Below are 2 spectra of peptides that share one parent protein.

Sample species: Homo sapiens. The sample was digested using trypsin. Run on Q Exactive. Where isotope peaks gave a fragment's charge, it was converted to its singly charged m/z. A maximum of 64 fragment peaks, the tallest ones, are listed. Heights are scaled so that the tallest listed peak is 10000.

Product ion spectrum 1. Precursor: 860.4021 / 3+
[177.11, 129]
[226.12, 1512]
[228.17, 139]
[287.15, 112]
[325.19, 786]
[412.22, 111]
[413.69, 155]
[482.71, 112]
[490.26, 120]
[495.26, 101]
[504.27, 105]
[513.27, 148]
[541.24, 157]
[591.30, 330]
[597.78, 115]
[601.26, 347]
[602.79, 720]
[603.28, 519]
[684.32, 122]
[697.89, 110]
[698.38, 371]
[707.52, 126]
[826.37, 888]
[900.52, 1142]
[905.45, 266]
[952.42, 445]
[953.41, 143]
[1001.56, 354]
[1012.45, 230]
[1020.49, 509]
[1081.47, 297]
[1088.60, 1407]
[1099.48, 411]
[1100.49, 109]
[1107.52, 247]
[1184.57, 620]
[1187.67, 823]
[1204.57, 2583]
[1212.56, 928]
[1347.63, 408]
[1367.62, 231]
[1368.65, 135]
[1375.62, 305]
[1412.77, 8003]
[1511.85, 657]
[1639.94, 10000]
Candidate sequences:
  ERADEPQWSLYPSDSQVSEEVK [secure]
Assigned peaks:
[177.11, 129] "?"
[226.12, 1512] "?"
[228.17, 139] "y2-H2O"
[287.15, 112] "y5-H2O(2+)"
[325.19, 786] "?"
[412.22, 111] "?"
[413.69, 155] "b7(2+)"
[482.71, 112] "?"
[490.26, 120] "?"
[495.26, 101] "?"
[504.27, 105] "y4"
[513.27, 148] "?"
[541.24, 157] "b9-H2O(2+)"
[591.30, 330] "y5"
[597.78, 115] "b10-H2O(2+)"
[601.26, 347] "b5"
[602.79, 720] "y11(2+)"
[603.28, 519] "?"
[684.32, 122] "y12(2+)"
[697.89, 110] "?"
[698.38, 371] "?"
[707.52, 126] "?"
[826.37, 888] "b7"
[900.52, 1142] "?"
[905.45, 266] "y8"
[952.42, 445] "?"
[953.41, 143] "?"
[1001.56, 354] "?"
[1012.45, 230] "b8"
[1020.49, 509] "y9"
[1081.47, 297] "b9-H2O"
[1088.60, 1407] "?"
[1099.48, 411] "b9"
[1100.49, 109] "?"
[1107.52, 247] "y10"
[1184.57, 620] "a10"
[1187.67, 823] "?"
[1204.57, 2583] "y11"
[1212.56, 928] "b10"
[1347.63, 408] "a11"
[1367.62, 231] "y12"
[1368.65, 135] "?"
[1375.62, 305] "b11"
[1412.77, 8003] "?"
[1511.85, 657] "?"
[1639.94, 10000] "?"

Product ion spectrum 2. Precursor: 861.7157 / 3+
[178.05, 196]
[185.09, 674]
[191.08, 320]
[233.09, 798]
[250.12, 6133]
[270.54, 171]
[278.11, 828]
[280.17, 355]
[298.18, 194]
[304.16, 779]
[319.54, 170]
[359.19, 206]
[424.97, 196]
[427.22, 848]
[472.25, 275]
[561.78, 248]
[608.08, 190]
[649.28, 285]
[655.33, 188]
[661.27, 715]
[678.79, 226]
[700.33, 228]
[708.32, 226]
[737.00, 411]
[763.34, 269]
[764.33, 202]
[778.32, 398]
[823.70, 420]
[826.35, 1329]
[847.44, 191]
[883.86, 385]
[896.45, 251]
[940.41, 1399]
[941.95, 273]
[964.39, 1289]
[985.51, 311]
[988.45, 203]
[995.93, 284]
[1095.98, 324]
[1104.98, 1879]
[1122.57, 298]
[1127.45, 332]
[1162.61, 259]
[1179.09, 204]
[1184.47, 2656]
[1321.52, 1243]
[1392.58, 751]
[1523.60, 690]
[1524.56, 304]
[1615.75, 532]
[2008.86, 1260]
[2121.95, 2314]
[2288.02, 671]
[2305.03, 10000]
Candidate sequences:
  NYPSLELDKMAHGYGEESEEER [secure]
Assigned peaks:
[178.05, 196] "?"
[185.09, 674] "int. PS"
[191.08, 320] "?"
[233.09, 798] "?"
[250.12, 6133] "a2"
[270.54, 171] "?"
[278.11, 828] "b2"
[280.17, 355] "int. PSL-H2O"
[298.18, 194] "int. PSL"
[304.16, 779] "y2"
[319.54, 170] "?"
[359.19, 206] "?"
[424.97, 196] "?"
[427.22, 848] "int. PSLE"
[472.25, 275] "?"
[561.78, 248] "?"
[608.08, 190] "?"
[649.28, 285] "y5"
[655.33, 188] "int. PSLELD"
[661.27, 715] "y11(2+)"
[678.79, 226] "?"
[700.33, 228] "b12(2+)"
[708.32, 226] "?"
[737.00, 411] "y19(3+)"
[763.34, 269] "?"
[764.33, 202] "?"
[778.32, 398] "y6"
[823.70, 420] "y21(3+)"
[826.35, 1329] "y14(2+)"
[847.44, 191] "?"
[883.86, 385] "y15(2+)"
[896.45, 251] "?"
[940.41, 1399] "y16(2+)"
[941.95, 273] "?"
[964.39, 1289] "y8"
[985.51, 311] "?"
[988.45, 203] "?"
[995.93, 284] "y17-H2O(2+)"
[1095.98, 324] "y19-H2O(2+)"
[1104.98, 1879] "y19(2+)"
[1122.57, 298] "?"
[1127.45, 332] "y9"
[1162.61, 259] "?"
[1179.09, 204] "?"
[1184.47, 2656] "y10"
[1321.52, 1243] "y11"
[1392.58, 751] "y12"
[1523.60, 690] "y13"
[1524.56, 304] "?"
[1615.75, 532] "?"
[2008.86, 1260] "y17"
[2121.95, 2314] "y18"
[2288.02, 671] "y20-H2O"
[2305.03, 10000] "?"

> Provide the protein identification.
Secretogranin-1 (CHGB, P05060).

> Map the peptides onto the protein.
ERADEPQWSLYPSDSQVSEEVK (132-153), NYPSLELDKMAHGYGEESEEER (388-409).

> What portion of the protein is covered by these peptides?
Of 677 residues, they cover 44 (6%).